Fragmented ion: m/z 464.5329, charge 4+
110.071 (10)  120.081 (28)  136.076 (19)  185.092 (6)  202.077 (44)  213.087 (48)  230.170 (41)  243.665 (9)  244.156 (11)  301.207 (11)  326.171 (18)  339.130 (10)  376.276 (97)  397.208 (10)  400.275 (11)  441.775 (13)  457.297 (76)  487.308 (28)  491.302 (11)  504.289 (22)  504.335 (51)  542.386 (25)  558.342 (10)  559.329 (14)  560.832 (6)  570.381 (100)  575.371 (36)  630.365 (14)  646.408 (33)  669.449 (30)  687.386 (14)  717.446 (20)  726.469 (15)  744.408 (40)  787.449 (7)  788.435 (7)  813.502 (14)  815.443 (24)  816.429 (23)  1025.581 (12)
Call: [TMT6plex]-AVGLVGSPDLAAAQK[TMT6plex] (very high)
Modifications: a TMT 6/10/11-plex tag on the N-terminus and a TMT 6/10/11-plex tag on K15
Theoretical neutral mass: 1854.0980 Da
Share of listed intensity explained: 69%
Measured neutral mass: 1854.102 Da
Order not shown by the fragments: P8-D9
Interpreted peaks: 185.09 int. SP | 213.09 int. PD | 230.17 cleaved tag | 244.16 y2-NH3++ | 301.21 b1 | 326.17 int. PDL | 376.28 y1 | 397.21 int. PDLA | 400.28 b2 | 457.30 b3 | 487.31 y2-NH3 | 504.34 y2 | 542.39 a4 | 558.34 y3-NH3 | 570.38 b4 | 575.37 y3 | 646.41 y4 | 669.45 b5 | 717.45 y5 | 726.47 b6 | 813.50 b7 | 1025.58 b9

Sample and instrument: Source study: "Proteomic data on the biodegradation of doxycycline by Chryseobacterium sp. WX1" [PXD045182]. The sample originates from Chryseobacterium sp. P567. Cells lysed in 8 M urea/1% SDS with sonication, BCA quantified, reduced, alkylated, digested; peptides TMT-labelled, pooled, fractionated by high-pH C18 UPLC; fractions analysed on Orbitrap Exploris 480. Sample details: strain: WX1; material: cells; time: 24 h; medium: doxycycline degradation medium. Digestion protease: trypsin. Mass spectrometer: Orbitrap Exploris 480. Fragmentation method: HCD.